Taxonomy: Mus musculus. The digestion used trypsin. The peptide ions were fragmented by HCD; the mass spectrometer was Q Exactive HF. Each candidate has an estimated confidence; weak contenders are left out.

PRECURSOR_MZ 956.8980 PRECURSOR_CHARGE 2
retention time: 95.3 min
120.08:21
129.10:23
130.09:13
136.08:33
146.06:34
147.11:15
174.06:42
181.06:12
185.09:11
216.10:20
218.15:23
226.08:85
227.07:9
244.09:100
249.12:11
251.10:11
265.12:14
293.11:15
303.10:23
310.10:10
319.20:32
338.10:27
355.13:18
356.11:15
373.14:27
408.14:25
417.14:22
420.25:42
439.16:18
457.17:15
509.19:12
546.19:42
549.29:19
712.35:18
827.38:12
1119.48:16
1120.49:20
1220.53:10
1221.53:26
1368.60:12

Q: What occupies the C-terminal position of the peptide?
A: Lysine, written K.

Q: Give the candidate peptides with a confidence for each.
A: [Acetyl]-MENEFTYEDYETTAK, 99%

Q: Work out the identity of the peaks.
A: imm(F) = 120.08; y1-H2O = 129.10; y1-NH3 = 130.09; imm(Y) = 136.08; a1 = 146.06; y1 = 147.11; b1 = 174.06; EN-CO internal = 216.10; y2 = 218.15; EN-H2O internal = 226.08; EN internal = 244.09; FT internal = 249.12; TY internal = 265.12; YE internal = 293.11; b2 = 303.10; y3 = 319.20; ENE-H2O internal = 355.13; ENE internal = 373.14; YED internal = 408.14; b3 = 417.14; y4 = 420.25; TYED internal = 509.19; b4 = 546.19; y5 = 549.29; y6 = 712.35; y7 = 827.38; y9 = 1119.48; y9 iso1 = 1120.49; y10 = 1220.53

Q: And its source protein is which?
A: Purine nucleoside phosphorylase (Pnp, P23492), residues 1 to 15; the same sequence is also encoded elsewhere (other genes: 1).

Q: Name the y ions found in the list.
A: y1, y2, y3, y4, y5, y6, y7, y9 and y10.

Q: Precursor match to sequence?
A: Theoretical m/z 956.8933; mass error +4.9 ppm.